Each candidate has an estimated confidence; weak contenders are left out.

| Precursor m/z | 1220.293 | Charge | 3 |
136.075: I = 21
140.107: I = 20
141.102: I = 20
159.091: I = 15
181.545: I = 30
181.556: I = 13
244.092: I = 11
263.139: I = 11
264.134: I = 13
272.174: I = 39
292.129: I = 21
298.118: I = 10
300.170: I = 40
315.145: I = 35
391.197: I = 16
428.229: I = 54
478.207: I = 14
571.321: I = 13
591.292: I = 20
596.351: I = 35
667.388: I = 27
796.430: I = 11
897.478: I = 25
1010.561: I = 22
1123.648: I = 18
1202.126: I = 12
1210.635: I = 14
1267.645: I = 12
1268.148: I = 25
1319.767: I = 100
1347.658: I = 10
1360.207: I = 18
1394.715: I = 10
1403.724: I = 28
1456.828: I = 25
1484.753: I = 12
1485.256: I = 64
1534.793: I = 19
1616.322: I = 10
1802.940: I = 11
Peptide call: IWQYVYSK(cam)DQLQTFSEEHPVLLTEAPLNPR [85%]
PTMs: carbamidomethylation on K8
Molecular formula: C168H252N42O50
Monoisotopic mass: 3657.8467 Da
Share of listed intensity explained: 82%
Bonds covered: 16 of 29
Fragment annotation: y2 272.174, y5 596.351, y6 667.388, y7 796.430, y8 897.478, y9 1010.561, y10 1123.648, y12 1319.767, y13 1456.828, y22(2+) 1267.645, y23(2+) 1360.207, y24(2+) 1403.724, y25(2+) 1485.256, y26(2+) 1534.793, y27(2+) 1616.322, b2 300.170, b3 428.229, b4 591.292, y24-H2O(2+) 1394.715, int DQ 244.092, int YV 263.139, int QY-CO 264.134, int QY 292.129, int WQ 315.145, int QYV 391.197, int WQY 478.207, imm. Y 136.075, imm. W 159.091, y22(2+) iso1 1268.148

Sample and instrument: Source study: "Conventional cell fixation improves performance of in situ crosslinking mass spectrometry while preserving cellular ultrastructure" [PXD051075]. The study covers Escherichia coli and Homo sapiens. Experimental condition: strain: A549; material: cells; treatment: 4% formaldehyde fixation; dose: 1 mM labeling reagent; time: 30 min labeling; medium: Ham's F-12K with 10% FBS. Proteolysis: trypsin. Peptides were fragmented with HCD and the spectra were recorded on Orbitrap Eclipse.